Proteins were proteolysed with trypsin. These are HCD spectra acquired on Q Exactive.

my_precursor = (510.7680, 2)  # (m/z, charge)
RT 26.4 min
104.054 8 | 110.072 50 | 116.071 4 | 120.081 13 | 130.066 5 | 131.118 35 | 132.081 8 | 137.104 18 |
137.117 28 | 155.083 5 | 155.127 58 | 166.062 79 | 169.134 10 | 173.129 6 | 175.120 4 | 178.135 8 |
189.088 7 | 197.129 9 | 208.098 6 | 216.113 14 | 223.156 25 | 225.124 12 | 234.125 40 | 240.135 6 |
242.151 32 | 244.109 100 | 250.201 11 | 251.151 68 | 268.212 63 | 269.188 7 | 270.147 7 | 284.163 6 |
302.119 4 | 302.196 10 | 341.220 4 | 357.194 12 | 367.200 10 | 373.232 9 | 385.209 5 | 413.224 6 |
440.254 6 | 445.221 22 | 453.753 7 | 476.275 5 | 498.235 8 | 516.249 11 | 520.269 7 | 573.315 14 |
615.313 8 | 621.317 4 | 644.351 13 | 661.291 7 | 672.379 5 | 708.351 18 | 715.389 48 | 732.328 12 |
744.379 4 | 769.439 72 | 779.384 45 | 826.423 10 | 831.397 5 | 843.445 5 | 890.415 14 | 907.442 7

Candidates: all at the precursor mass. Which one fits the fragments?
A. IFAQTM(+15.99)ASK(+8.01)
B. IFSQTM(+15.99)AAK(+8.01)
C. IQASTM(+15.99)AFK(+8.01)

IQASTM(+15.99)AFK(+8.01), listed as C. Matched b and y ions stand at 4 for A, 2 for B and 9 for C.

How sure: 99%
Peaks accounted for:
155.127 → y1
302.196 → y2
373.232 → y3
520.269 → y4
621.317 → y5
708.351 → y6
779.384 → y7
907.442 → y8
242.151 → b2
137.117 → y1-H2O
644.351 → y6-CH4SO
715.389 → y7-CH4SO
843.445 → y8-CH4SO
890.415 → y8-NH3
445.221 → y8-H2O++
225.124 → b2-NH3
104.054 → Imm-M
120.081 → Imm-F